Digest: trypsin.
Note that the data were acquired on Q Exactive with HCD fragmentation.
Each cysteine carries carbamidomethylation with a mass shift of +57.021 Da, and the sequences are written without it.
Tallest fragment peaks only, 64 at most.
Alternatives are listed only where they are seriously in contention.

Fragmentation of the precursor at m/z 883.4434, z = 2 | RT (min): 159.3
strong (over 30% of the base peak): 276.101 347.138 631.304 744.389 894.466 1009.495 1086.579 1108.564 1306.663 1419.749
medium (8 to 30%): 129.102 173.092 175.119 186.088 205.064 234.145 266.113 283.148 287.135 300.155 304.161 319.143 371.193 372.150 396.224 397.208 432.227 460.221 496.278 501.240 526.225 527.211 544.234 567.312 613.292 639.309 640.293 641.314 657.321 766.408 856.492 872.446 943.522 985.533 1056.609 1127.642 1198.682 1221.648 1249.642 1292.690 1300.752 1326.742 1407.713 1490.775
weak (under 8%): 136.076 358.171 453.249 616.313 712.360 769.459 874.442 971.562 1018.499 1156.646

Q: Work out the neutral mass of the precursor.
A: Mass (neutral) 1764.872 Da, computed as (m/z − 1.00728) × 2.

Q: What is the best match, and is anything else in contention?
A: GM[+15.9949]AALGYTLQLPTEER (prob. 0.98)

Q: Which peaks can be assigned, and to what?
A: 136.076 (Y immonium), 175.119 (y1), 205.064 (b2), 276.101 (b3), 287.135 (y2-NH3), 304.161 (y2), 319.143 (a4), 347.138 (b4), 396.224 (b5-CH4SO), 432.227 (a5), 453.249 (b6-CH4SO), 460.221 (b5), 613.292 (y5-H2O), 616.313 (y10-H2O++), 631.304 (y5), 744.389 (y6), 872.446 (y7), 874.442 (prec-H2O++), 985.533 (y8), 1086.579 (y9), 1249.642 (y10), 1306.663 (y11), 1419.749 (y12), 1490.775 (y13)

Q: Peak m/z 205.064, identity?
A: m/z 205.064 represents b2, namely the first 2 residues (GM), charge 1+.

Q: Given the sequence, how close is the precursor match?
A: With a calculated m/z of 883.4431, the error comes to +0.3 ppm.